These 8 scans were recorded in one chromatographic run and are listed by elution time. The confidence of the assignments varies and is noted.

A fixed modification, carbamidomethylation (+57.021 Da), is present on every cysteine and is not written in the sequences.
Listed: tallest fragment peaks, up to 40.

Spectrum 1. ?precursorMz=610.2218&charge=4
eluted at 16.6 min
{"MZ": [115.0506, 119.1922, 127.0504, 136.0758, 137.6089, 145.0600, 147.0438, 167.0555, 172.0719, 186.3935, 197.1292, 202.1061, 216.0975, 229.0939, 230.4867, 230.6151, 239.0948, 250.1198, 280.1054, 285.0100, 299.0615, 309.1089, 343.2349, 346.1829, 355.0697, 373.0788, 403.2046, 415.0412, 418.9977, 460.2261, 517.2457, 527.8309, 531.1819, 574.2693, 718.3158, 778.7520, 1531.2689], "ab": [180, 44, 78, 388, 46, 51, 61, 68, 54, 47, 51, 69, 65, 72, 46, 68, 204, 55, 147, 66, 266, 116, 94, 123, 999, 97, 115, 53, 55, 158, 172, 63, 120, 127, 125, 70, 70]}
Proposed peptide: no confident match

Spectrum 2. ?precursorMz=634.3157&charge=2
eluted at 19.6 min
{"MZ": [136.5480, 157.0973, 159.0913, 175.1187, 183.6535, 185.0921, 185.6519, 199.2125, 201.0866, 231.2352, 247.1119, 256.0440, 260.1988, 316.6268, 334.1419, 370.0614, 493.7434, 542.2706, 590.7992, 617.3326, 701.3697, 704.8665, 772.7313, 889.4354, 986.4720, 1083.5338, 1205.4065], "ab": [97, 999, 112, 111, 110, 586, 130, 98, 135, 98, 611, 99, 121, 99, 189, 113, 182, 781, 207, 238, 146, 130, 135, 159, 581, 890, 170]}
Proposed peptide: SPPPGMGLNQNR
Confidence: 90%
Molecular formula: C52H86N18O17S
Protein: Splicing factor, proline- and glutamine-rich (SFPQ, P23246)
Organism: Homo sapiens
Fragment annotation: 157.0973 -> a2, 175.1187 -> y1, 185.0921 -> b2, 493.7434 -> y9^2+, 542.2706 -> y10^2+, 590.7992 -> y11^2+, 701.3697 -> y6, 889.4354 -> y8, 986.4720 -> y9, 1083.5338 -> y10

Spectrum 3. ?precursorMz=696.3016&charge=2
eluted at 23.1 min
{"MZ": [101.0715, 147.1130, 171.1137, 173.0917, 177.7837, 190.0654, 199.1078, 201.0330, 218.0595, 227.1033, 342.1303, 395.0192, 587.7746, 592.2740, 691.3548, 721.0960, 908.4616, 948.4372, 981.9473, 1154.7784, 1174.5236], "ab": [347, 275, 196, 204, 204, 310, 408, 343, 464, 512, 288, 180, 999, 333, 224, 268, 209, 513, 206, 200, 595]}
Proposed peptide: GCPEDAAVCAVDK
Confidence: 85%
Molecular formula: C55H90N16O22S2
Protein: Cation-independent mannose-6-phosphate receptor (IGF2R, P11717)
Organism: Homo sapiens
Fragment annotation: 147.1130 -> y1, 171.1137 -> internal AV, 190.0654 -> a2, 199.1078 -> internal PE-CO, 218.0595 -> b2, 227.1033 -> internal PE, 342.1303 -> internal PED, 587.7746 -> y11^2+, 592.2740 -> y5, 691.3548 -> y6, 948.4372 -> y9, 1174.5236 -> y11

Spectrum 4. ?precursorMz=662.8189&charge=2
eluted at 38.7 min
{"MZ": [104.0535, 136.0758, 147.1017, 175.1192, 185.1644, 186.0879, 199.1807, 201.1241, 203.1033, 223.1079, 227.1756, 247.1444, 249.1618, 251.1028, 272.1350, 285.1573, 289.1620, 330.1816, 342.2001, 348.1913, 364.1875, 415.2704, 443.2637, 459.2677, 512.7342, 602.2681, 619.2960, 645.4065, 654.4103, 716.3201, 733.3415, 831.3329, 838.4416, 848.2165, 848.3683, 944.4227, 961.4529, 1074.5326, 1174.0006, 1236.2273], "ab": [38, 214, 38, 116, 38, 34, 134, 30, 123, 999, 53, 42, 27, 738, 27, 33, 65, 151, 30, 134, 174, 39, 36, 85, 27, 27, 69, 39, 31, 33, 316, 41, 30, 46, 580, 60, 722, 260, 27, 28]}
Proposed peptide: unknown

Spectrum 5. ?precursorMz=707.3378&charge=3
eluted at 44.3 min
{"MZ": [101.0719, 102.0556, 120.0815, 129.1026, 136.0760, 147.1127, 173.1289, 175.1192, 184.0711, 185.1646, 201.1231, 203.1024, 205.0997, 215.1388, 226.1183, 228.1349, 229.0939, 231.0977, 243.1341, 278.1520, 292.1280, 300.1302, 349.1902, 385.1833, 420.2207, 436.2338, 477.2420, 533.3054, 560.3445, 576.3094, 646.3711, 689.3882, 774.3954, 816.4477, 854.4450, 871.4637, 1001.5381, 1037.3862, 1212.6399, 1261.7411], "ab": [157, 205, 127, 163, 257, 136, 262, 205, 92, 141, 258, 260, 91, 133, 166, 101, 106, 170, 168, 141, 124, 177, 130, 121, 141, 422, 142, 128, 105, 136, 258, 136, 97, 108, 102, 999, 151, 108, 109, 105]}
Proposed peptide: unassigned

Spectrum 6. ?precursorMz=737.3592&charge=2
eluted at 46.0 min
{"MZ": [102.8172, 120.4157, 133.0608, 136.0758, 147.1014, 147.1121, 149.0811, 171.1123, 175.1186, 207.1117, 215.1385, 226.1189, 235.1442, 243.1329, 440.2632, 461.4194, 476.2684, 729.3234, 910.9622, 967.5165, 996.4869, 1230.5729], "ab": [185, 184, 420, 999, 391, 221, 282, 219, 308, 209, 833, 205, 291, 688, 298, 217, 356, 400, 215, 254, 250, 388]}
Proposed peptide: unknown

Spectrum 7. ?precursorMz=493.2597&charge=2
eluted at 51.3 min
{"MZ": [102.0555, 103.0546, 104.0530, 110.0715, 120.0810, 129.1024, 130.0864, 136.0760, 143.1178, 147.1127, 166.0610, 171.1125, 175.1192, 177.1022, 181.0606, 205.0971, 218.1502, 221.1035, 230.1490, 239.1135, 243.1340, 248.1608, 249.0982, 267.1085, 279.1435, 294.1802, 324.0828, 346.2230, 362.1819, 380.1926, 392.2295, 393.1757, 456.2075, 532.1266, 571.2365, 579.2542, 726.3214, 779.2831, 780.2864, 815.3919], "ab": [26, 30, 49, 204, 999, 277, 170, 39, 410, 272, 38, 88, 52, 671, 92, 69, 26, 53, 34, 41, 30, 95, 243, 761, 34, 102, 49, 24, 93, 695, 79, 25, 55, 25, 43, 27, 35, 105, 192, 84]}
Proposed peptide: HEGPSAFLK
Confidence: 60%
Fragment annotation: 102.0555 -> imm. E, 110.0715 -> imm. H, 120.0810 -> imm. F, 129.1024 -> y1-H2O, 130.0864 -> y1-NH3, 147.1127 -> y1, 239.1135 -> a2, 249.0982 -> b2-H2O, 267.1085 -> b2, 579.2542 -> b6, 726.3214 -> b7

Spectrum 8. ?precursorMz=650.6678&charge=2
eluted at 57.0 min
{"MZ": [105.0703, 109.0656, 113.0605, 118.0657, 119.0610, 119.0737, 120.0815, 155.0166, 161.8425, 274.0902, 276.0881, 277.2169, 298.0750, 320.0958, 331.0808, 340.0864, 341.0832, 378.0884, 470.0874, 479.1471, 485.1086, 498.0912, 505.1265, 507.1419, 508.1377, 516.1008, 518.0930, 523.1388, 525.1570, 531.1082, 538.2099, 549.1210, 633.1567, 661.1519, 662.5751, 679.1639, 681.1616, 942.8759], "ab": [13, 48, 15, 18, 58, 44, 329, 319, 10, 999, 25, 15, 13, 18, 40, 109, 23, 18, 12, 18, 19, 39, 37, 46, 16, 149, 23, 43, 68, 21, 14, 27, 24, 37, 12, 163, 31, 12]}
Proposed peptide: unassigned

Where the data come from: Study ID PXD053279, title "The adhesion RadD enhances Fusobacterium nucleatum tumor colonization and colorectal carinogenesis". The sample derives from Homo sapiens. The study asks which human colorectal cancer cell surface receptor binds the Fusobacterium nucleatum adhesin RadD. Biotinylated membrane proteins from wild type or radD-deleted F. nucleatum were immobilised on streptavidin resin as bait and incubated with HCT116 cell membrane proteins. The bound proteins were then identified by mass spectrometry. Experimental condition: strain: HCT116 (prey membrane proteins); material: streptavidin pull-down eluate; genotype: radD deletion F. nucleatum bait; treatment: bait: biotinylated F. nucleatum membrane proteins. The enzyme used for digestion was trypsin. Data were collected with HCD fragmentation on Q Exactive HF.